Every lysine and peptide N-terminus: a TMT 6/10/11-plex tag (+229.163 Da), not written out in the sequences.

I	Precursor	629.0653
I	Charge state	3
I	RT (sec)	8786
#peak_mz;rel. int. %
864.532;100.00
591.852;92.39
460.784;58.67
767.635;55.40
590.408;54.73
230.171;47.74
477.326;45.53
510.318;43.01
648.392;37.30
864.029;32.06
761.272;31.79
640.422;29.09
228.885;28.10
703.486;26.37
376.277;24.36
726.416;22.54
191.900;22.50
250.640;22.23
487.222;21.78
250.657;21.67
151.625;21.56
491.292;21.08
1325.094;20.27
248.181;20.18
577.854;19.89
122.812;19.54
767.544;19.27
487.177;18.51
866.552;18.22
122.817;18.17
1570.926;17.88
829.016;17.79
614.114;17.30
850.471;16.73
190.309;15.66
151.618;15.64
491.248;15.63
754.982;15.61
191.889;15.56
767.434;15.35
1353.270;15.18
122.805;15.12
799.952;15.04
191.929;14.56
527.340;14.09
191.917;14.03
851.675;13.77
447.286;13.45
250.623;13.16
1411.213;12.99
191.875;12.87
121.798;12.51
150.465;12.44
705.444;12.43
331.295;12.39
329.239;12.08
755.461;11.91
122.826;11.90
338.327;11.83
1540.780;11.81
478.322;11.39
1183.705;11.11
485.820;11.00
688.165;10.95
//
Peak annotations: 376.28 y1+ | 477.33 y2+ | 590.41 y3+ | 703.49 y4+ | 866.55 y5+ | 754.98 y9++ | 460.78 b4++ | 510.32 b5++ | 591.85 b6++ | 648.39 b7++ | 755.46 b9++ | 230.17 tag ion
Candidates:
- FKGEVYILTK - 0.99
Modifications: only the fixed ones; Chemical formula: C82[13C]12H152N15[15N]3O21; Monoisotopic mass: 1884.1693 Da; Precursor mass error: +2.5 ppm; Bond coverage: 7 of 9

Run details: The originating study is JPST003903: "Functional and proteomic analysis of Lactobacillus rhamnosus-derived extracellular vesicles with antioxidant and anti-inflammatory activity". Organism of origin: Lacticaseibacillus rhamnosus. The study compares the proteomes of naturally secreted extracellular vesicles (EVs) and artificially generated cell-derived vesicles (CDVs) from a water kefir isolate of Lactobacillus rhamnosus. The vesicle types were also compared in antioxidant and anti-inflammatory cell assays. Six samples were TMT 6-plex labelled and pooled into one LC-MS/MS run. Sample conditions: strain: BS-Pro-8 (KCTC 15876BP); material: bacterial vesicles (extracellular vesicles and cell-derived vesicles, pooled); method: TMT 6-plex, nano-LC C18, Orbitrap Exploris 480; tmt channels: extracellular vesicles and cell-derived vesicles. The proteins underwent trypsin digestion. Fragmentation: HCD.